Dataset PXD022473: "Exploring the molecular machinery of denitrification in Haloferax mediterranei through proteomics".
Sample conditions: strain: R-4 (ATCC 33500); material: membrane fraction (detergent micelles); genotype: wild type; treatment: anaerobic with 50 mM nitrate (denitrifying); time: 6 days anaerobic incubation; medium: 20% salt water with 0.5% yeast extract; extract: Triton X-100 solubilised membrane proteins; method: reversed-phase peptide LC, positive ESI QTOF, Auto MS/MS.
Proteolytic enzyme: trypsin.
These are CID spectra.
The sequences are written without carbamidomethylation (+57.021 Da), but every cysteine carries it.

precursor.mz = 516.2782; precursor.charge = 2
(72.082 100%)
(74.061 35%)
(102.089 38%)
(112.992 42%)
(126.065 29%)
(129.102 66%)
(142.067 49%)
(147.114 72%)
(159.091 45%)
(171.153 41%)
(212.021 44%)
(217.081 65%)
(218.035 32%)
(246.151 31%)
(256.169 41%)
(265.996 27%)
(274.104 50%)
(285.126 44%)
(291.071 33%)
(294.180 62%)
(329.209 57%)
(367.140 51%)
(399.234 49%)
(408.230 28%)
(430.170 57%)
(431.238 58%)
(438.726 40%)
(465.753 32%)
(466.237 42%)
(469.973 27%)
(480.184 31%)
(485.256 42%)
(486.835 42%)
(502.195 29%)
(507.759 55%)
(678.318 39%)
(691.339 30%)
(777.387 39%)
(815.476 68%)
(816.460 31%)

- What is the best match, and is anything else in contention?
  1. TDGTILHFK - 0.99

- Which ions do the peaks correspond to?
  y1 (147.114); y2 (294.180); y3 (431.238); y5²⁺ (329.209); y7 (815.476); y8²⁺ (465.753); b2 (217.081); b3 (274.104); y1-H2O (129.102); y7-H2O²⁺ (399.234); a1 (74.061); p-NH3²⁺ (507.759)

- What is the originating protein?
  Large ribosomal subunit protein eL24 (rpl24A, I3R867), residues 25 to 33.

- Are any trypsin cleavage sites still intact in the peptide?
  It has none.

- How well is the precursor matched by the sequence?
  The error is -2.8 ppm relative to the theoretical m/z of 516.2796.

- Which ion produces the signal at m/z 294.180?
  m/z 294.180, ion y2, the last 2 residues (FK), charge 1+.